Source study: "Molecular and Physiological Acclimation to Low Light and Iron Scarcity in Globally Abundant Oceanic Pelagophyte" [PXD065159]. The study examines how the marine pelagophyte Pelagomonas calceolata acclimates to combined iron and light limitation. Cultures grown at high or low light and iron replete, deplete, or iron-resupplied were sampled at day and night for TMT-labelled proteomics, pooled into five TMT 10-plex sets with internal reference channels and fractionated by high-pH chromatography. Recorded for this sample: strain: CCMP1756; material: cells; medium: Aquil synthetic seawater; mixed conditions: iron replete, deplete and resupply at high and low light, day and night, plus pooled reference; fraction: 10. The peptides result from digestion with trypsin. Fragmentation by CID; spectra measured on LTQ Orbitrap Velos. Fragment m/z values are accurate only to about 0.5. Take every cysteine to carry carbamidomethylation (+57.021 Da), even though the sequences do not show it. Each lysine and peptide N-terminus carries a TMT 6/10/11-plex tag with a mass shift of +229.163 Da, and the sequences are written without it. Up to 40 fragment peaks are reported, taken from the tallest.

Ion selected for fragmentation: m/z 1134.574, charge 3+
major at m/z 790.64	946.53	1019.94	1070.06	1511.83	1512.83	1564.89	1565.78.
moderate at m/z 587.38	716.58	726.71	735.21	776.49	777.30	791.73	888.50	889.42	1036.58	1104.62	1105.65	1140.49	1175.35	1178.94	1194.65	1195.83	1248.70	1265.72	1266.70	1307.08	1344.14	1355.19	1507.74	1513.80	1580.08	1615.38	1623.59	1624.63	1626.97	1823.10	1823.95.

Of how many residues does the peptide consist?
It contains 26 residues.

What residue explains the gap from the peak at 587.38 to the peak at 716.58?
Peak-to-peak difference 129.20; matches glutamate (E), residue mass 129.04.

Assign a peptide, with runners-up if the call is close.
DLEEFACKQPVDFVAASFVQSADDVR (0.99)

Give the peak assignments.
587.38: b3; 716.58: b4; 726.71: b8 2+; 790.64: y7 or b9 2+; 888.50: b11 2+; 889.42: y8; 1019.94: b13 2+ or y25 3+; 1036.58: y9; 1104.62: b15 2+; 1105.65: y10-H2O; 1140.49: b16 2+; 1194.65: y11; 1195.83: y11 isotope; 1265.72: y12; 1266.70: y12 isotope; 1307.08: b19 2+; 1344.14: y22 2+; 1507.74: b23 2+; 1511.83: y14; 1512.83: y14 isotope; 1564.89: b24 2+; 1580.08: b9; 1626.97: y15; 1823.10: y17; 1823.95: y17 isotope

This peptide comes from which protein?
Pyruvate kinase (PCAL00307_LOCUS4925, A0A7S4E4E5), residues 196 to 221; number of other genes with the same peptide: 1.